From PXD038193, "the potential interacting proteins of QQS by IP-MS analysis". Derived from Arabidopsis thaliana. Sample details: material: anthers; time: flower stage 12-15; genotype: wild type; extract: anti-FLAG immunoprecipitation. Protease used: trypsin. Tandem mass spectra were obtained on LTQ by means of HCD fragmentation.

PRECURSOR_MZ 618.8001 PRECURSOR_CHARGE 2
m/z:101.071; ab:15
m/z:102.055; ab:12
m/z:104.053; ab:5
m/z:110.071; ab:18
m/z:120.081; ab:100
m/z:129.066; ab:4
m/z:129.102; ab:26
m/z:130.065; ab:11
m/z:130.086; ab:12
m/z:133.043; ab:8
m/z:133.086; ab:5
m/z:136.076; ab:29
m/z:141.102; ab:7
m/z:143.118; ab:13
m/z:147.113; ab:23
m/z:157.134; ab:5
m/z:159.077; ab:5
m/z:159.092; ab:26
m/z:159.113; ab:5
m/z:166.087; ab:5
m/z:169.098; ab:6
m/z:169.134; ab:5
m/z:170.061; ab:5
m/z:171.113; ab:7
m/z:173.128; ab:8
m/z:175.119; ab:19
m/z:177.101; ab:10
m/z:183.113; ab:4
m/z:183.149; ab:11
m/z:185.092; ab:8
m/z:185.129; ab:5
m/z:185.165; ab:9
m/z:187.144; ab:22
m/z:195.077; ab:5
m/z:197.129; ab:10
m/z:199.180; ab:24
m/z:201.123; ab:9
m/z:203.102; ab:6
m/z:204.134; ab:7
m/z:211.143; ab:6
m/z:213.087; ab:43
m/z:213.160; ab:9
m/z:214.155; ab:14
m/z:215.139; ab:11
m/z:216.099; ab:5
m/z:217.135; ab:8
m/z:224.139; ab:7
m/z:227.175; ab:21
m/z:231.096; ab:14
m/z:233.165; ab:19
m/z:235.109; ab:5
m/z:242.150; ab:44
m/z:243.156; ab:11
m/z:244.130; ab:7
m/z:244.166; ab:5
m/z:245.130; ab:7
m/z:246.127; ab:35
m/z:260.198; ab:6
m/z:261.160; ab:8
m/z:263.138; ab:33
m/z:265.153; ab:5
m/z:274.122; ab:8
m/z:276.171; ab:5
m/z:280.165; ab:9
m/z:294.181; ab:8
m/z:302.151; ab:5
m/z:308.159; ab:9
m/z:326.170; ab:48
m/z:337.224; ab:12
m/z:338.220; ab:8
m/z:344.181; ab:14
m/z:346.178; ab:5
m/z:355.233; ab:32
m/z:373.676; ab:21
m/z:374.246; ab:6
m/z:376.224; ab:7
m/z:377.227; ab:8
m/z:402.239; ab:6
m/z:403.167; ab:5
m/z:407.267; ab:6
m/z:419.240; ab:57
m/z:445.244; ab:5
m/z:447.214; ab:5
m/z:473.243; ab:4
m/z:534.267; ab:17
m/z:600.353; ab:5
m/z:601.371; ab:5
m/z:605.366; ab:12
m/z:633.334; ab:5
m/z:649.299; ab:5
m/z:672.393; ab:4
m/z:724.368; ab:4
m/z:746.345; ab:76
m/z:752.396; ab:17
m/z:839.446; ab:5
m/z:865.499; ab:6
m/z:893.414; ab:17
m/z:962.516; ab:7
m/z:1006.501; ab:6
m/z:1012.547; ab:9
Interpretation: ETLFPDDPFR
ID confidence: near certain, 99%
Elemental formula: C57H81N13O18
Calculated mass: 1235.5823 Da
Intensity explained: 35%
Bonds covered: 7 of 9
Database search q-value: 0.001
Order not fixed by the main ion series: E1-T2, P8-F9
Peak assignments:
a1	102.055
immonium F	120.081
y1	175.119
a2	203.102
b2-H2O	213.087
b2	231.096
b3-H2O	326.170
b3	344.181
y6^2	373.676
y3	419.240
y7^2	447.214
b4-H2O	473.243
y4	534.267
y5	649.299
y6	746.345
y7	893.414
y8	1006.501